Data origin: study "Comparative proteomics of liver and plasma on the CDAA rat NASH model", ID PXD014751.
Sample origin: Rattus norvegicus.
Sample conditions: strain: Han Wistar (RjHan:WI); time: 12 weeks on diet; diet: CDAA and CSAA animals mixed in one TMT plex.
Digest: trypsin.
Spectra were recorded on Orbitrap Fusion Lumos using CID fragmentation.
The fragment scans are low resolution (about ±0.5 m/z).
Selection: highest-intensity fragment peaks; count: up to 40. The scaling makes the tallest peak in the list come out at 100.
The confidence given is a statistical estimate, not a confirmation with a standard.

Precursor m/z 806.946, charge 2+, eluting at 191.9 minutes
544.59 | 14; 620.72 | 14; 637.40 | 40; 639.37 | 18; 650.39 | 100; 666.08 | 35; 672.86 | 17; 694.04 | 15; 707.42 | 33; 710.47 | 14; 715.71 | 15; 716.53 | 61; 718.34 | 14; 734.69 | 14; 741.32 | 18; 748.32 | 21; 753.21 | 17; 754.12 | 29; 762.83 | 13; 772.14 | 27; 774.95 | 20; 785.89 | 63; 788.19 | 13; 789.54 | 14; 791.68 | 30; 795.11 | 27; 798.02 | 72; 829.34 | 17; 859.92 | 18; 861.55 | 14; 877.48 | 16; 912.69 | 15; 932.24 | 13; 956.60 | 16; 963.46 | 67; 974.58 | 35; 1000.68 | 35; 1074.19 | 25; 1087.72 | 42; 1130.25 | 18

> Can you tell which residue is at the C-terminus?
Y = tyrosine.

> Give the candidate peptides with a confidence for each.
(+229.16)-HGLIPNLLGEGTY
ID confidence: 99%

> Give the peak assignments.
639.37: y6, 963.46: y9, 650.39: b4, 861.55: b6, 974.58: b7, 1087.72: b8, 637.40: b10²⁺, 666.08: b11²⁺, 716.53: b12²⁺, 956.60: b7-H2O, 798.02: parent-H2O²⁺

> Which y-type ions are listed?
y6 and y9.

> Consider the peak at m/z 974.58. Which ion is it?
The peak at m/z 974.58 is assigned to b7, which represents the first 7 residues (HGLIPNL), charge 1+.

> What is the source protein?
Glycogen debranching enzyme (Agl, A6HVA9), residues 1133 to 1145.